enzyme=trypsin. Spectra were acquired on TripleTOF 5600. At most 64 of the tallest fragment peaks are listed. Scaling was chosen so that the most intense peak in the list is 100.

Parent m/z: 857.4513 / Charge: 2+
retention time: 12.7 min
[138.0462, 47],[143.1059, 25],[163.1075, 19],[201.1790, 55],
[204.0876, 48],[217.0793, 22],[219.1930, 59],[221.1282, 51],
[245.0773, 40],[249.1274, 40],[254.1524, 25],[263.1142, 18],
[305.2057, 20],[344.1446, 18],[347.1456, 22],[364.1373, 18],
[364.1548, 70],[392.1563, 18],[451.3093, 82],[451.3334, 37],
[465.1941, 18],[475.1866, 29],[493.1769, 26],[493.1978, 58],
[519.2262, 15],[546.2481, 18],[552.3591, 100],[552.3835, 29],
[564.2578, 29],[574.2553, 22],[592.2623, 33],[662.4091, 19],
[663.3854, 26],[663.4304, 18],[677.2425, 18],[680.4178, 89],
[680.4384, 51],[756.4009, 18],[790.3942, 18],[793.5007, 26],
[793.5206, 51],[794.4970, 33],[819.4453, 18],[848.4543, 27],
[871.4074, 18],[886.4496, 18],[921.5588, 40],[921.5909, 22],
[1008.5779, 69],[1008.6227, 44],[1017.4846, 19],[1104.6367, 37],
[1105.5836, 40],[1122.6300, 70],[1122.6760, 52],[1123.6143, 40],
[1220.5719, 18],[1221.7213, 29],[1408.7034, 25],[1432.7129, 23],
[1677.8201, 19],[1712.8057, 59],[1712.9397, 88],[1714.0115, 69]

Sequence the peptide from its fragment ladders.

The 2+ precursor at m/z 857.4513 corresponds to a neutral mass of 1712.888 Da.

y fragments, read from the C-terminus, starting with one water and one proton (19.018):
y1 451.3093: +432.2915 = K(+304.21)
y2 552.3591: +101.0498 = T
y3 680.4178: +128.0587 = Q
y4 793.5007: +113.0829 = L/I
y5 921.5588: +128.0581 = Q
y6 1008.5779: +87.0191 = S
y7 1122.6300: +114.0521 = N
From the last y ion to the intact peptide (MH+): 591.27 = residues left unassigned

Take a proton (1.007) as the start and read the b series from the N-terminus:
b2 249.1274: +248.1201 = a gap that fits F + T (order open)
b3 364.1548: +115.0274 = D
b4 493.1978: +129.0430 = E
b5 592.2623: +99.0645 = V

These steps get as far as <248.1201>DEVNSQLQTK[iTRAQ8plex], leaving the gaps open. Any L could be I.

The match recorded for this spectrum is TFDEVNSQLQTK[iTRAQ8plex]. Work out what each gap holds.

Gap 248.1201 -> TF (248.116)
The whole peptide comes to 1712.889 Da, against 1712.888 measured.

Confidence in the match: very strong
Assignments: a2 at 221.13, b2 at 249.13, internal DEV at 344.14, b3 at 364.15, y1 at 451.31, a4 at 465.19, b4-H2O at 475.19, b4 at 493.20, y2 at 552.36, a5 at 564.26, b5-H2O at 574.26, b5 at 592.26, y3-H2O at 662.41, y3-NH3 at 663.39, y3 at 680.42, y4 at 793.50, precursor-H2O²⁺ at 848.45, y5 at 921.56, y6 at 1008.58, y7-H2O at 1104.64, y7-NH3 at 1105.58, y7 at 1122.63, y8 at 1221.72